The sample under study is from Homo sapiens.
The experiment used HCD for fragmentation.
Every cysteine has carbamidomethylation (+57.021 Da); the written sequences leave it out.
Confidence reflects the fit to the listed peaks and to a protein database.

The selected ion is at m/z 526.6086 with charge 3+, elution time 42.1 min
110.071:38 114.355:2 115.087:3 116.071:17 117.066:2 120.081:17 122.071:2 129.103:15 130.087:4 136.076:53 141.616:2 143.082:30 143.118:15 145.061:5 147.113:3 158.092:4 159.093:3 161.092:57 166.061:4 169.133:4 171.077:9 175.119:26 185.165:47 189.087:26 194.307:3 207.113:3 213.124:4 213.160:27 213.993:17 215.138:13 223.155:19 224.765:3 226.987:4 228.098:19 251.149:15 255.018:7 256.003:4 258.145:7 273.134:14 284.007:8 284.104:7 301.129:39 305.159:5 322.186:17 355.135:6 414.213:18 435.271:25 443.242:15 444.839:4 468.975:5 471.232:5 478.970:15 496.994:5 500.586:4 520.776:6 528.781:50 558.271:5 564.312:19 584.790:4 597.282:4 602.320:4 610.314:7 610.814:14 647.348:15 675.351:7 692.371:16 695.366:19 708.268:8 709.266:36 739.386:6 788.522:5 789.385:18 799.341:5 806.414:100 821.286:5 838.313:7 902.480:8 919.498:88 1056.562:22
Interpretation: TSGIYHINQEIFR
How sure: 0.99
Chemical formula: C71H108N20O21 | Calculated mass: 1576.7998 Da | Precursor mass error: +2.6 ppm | Explained intensity: 64% | Protein's organism: Homo sapiens
Explained peaks:
  110.071 H immonium
  117.066 SG-CO internal
  120.081 F immonium
  136.076 Y immonium
  145.061 SG internal
  158.092 y1-NH3
  161.092 a2
  171.077 b2-H2O
  175.119 y1
  189.087 b2
  223.155 HI-CO internal
  228.098 b3-H2O
  251.149 HI internal
  258.145 SGI internal
  273.134 YH-CO internal
  301.129 YH internal
  305.159 y2-NH3
  322.186 y2
  414.213 IYH internal
  435.271 y3
  471.232 GIYH internal
  528.781 y8^2
  564.312 y4
  610.314 y9^2
  675.351 y5-NH3
  692.371 y5
  695.366 y11^2
  789.385 y6-NH3
  806.414 y6
  919.498 y7
  1056.562 y8